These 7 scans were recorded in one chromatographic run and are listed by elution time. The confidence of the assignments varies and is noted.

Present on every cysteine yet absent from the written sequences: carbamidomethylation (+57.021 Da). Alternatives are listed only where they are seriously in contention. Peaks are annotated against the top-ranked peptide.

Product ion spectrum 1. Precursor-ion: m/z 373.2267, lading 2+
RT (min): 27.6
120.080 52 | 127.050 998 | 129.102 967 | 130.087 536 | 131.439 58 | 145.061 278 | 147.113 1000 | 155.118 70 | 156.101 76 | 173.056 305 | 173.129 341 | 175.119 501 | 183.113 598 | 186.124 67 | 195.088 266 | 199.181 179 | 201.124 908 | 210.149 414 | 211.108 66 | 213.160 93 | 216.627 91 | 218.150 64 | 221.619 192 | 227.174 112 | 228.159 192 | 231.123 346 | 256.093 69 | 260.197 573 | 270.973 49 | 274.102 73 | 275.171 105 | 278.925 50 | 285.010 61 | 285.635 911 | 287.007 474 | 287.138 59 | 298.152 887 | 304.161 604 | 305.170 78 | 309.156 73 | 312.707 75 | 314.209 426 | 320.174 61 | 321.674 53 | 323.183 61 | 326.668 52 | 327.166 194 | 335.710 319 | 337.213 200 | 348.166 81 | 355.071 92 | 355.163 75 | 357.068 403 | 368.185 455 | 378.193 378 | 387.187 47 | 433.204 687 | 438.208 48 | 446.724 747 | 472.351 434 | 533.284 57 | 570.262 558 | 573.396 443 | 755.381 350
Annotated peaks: none made
Peptide call: unidentified

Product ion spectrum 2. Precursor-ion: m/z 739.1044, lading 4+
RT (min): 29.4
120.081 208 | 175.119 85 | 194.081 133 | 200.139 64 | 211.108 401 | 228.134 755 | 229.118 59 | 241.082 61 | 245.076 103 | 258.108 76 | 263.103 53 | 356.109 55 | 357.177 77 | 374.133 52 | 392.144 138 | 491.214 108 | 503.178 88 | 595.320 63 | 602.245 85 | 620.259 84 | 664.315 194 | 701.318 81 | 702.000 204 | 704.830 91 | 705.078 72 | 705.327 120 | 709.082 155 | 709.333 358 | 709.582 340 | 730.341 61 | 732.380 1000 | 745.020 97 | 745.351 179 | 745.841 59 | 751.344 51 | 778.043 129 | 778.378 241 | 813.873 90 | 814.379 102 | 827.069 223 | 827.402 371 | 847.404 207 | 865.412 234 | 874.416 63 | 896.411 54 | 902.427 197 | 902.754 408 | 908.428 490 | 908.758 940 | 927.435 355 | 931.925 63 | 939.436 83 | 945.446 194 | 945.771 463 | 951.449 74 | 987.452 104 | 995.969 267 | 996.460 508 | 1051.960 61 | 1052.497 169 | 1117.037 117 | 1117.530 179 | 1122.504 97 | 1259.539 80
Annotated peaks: none made
Peptide call: unknown

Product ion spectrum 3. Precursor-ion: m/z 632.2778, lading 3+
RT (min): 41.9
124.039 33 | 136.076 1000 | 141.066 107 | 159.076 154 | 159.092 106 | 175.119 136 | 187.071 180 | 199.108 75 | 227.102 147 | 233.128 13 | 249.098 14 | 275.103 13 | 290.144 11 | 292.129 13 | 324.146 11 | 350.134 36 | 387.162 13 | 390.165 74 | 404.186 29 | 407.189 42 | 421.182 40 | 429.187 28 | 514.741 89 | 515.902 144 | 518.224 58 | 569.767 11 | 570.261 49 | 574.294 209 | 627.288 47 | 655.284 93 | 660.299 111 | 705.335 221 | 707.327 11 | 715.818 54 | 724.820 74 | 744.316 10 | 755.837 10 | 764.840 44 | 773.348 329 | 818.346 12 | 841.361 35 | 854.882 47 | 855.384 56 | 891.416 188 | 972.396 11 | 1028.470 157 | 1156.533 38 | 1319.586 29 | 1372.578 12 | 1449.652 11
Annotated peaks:
175.119	y1
290.144	y2
404.186	y3
574.294	y5
705.335	y6
891.416	y7
1028.470	y8
514.741	y8++
1156.533	y9
1319.586	y10
660.299	y10++
724.820	y11++
773.348	y12++
515.902	y12+++
854.882	y13++
187.071	b2
350.134	b3
387.162	y3-NH3
569.767	y9-H2O++
570.261	y9-NH3++
715.818	y11-H2O++
764.840	y12-NH3++
159.076	a2
199.108	internal PE-CO
227.102	internal PE
292.129	internal YQ
324.146	internal HW
390.165	internal EYP
429.187	internal YQH
518.224	internal PEYQ
655.284	internal PEYQH
841.361	internal PEYQHW
136.076	imm(Y)
159.092	imm(W)
855.384	y13++ M+1
Peptide call: GEYPEYQHWMGLNDR
How sure: firm, 99%
Next best: none
Mods: none | Molecular formula: C84H115N23O26S | Calculated monoisotopic mass: 1893.8104 Da | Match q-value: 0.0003 | Residues the ladder does not order: G1-E2, G11-L12

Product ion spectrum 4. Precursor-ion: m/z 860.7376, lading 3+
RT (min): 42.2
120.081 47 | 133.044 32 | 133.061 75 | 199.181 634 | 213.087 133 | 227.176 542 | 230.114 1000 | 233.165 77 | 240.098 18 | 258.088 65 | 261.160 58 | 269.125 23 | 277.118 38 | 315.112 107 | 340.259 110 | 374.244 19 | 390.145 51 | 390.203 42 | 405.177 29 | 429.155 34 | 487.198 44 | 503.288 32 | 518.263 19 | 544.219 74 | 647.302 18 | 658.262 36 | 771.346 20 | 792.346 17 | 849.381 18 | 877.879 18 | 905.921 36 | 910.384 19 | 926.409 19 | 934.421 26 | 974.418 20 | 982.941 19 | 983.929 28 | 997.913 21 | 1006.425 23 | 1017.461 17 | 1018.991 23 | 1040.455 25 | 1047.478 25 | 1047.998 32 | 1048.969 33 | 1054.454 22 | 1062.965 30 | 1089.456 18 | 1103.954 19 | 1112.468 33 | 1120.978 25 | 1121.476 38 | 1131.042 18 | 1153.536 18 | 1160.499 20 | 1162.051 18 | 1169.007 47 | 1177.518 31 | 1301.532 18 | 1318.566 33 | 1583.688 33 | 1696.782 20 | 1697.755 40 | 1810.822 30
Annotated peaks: none made
Peptide call: no confident match

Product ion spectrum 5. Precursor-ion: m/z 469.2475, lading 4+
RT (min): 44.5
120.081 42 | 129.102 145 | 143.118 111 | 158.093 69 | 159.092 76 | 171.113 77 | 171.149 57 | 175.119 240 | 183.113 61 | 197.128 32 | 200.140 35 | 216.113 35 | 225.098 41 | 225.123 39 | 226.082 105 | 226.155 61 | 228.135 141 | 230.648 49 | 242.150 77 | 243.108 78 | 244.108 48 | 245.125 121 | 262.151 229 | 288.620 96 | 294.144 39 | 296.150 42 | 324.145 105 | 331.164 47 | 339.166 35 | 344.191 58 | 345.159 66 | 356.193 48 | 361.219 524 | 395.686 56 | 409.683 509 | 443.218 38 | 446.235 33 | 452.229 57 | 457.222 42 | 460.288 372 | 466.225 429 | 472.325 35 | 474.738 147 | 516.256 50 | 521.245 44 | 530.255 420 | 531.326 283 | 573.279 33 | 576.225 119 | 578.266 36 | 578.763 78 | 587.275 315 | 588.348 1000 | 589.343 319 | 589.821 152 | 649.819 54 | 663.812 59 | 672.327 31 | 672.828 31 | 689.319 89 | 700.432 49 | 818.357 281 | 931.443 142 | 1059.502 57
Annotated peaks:
175.119	y1
262.151	y2
361.219	y3
460.288	y4
230.648	y4++
531.326	y5
588.348	y6
324.145	b2
288.620	b4++
689.319	b5
345.159	b5++
818.357	b6
409.683	b6++
931.443	b7
466.225	b7++
1059.502	b8
530.255	b8++
587.275	b9++
672.327	b11++
158.093	y1-NH3
245.125	y2-NH3
344.191	y3-NH3
457.222	b7-H2O++
521.245	b8-H2O++
578.266	b9-H2O++
578.763	b9-NH3++
663.812	b11-NH3++
296.150	a2
143.118	internal LG-CO
171.113	internal LG
200.140	internal NL-CO
228.135	internal NL
242.150	internal LQ
243.108	internal QN
356.193	internal LQN
159.092	imm(W)
672.828	b11++ M+1
Peptide call: HWHDIELQNLGAVVSR
How sure: firm, 99%
Next best: none
Mods: none | Molecular formula: C83H128N26O24 | Calculated monoisotopic mass: 1872.9595 Da | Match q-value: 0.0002 | Residues the ladder does not order: H1-W2, H3-D4

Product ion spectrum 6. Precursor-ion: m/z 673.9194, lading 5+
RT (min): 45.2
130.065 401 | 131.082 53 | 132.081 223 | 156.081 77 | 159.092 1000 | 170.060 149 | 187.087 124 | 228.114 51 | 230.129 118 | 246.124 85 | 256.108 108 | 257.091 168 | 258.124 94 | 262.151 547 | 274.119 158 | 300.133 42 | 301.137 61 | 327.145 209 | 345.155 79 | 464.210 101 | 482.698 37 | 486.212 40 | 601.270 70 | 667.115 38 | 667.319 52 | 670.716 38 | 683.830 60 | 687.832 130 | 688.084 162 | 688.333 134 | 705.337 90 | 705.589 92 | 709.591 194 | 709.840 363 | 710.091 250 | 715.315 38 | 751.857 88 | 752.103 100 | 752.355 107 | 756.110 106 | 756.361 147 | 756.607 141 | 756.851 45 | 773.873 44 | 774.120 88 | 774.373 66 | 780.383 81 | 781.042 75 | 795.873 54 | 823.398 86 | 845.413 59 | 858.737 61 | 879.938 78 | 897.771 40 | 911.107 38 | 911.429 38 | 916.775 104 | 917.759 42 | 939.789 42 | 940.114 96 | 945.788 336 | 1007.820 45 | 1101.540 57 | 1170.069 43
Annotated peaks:
262.151	y2
464.210	y4
601.270	y5
301.137	y5++
715.315	y6
823.398	y14++
879.938	y15++
1101.540	y19++
1170.069	y20++
780.383	y20+++
897.771	y24+++
916.775	y25+++
945.788	y26+++
274.119	b2
345.155	b3
256.108	b2-H2O
327.145	b3-H2O
246.124	a2
230.129	internal AW-CO
258.124	internal AW
159.092	imm(W)
Peptide call: WSAWSGSAGHHSDQLLSFRPVLCANHSDSR
How sure: good, 90%
Next best: none
Mods: only the fixed ones | Molecular formula: C145H213N47O45S | Calculated monoisotopic mass: 3364.5544 Da | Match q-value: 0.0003 | Residues the ladder does not order: W1-S2, S7-H10, S12-L15, S17-A24, S27-D28, S29-R30

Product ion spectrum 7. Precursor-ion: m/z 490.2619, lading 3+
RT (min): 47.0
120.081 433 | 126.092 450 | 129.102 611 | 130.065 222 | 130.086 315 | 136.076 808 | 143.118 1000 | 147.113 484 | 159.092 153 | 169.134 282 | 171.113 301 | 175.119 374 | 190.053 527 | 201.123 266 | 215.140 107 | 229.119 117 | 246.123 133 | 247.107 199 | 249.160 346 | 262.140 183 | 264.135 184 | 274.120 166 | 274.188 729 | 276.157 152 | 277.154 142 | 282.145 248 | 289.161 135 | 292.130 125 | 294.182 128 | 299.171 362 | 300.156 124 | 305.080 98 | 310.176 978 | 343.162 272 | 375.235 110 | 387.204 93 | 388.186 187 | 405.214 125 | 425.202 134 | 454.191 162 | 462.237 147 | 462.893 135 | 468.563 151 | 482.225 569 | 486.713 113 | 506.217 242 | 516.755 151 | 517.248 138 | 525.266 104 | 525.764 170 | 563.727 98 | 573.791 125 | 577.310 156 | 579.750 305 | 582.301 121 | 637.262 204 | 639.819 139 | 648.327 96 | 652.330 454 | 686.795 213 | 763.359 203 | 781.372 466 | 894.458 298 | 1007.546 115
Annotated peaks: none made
Peptide call: not identified

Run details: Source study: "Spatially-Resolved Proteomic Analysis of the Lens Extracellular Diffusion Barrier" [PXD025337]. The analysed material came from Bos taurus. The study characterises proteins that may form the extracellular diffusion barrier in the bovine lens. Three regions of the lens cortex, defined by dye penetration, were isolated by laser capture microdissection. Soluble and insoluble protein fractions from each region were compared by quantitative proteomics. Proteolysis was carried out with trypsin. Instrument used: Q Exactive Plus. Fragmentation used: HCD.